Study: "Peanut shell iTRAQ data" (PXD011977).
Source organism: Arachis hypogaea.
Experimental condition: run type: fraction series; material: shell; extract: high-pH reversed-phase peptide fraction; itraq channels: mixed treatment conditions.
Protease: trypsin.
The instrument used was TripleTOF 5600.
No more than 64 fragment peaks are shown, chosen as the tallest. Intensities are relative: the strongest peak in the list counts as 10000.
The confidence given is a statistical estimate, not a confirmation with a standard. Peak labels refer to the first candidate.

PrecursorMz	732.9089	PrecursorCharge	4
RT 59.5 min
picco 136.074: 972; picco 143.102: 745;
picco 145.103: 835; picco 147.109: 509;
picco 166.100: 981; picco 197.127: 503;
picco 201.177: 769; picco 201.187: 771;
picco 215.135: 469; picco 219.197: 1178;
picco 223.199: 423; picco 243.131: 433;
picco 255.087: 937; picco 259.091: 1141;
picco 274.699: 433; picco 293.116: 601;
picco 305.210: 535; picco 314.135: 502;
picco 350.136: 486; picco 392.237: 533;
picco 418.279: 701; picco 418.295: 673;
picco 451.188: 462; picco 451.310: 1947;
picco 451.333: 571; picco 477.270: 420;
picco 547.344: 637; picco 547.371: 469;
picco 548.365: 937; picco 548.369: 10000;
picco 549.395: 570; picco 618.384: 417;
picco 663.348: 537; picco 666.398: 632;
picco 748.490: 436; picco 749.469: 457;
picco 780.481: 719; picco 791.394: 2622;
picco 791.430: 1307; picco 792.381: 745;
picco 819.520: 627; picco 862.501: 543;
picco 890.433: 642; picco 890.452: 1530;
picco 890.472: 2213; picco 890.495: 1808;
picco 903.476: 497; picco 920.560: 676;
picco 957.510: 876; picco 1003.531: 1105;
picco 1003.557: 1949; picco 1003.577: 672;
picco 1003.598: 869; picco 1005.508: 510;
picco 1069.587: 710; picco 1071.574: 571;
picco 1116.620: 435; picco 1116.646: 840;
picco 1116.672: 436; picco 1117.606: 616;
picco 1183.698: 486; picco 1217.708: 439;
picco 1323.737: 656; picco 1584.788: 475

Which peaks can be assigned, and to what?
451.31  y1 +K[iTRAQ8plex]
548.37  y2 +P
748.49  y4 +SI
819.52  y5 +A
920.56  y6 +T
418.30  b1 +[iTRAQ8plex]-I
547.34  b2 +E
791.39  b4 +DE
890.47  b5 +V
1003.56  b6 +L
1116.65  b7 +I
1217.71  b8 +T
350.14  internal GYE
136.07  Imm-Y
305.21  intact tag

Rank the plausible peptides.
1. [iTRAQ8plex]-IEDEVLITETGYEVLTASIPK[iTRAQ8plex]: almost certain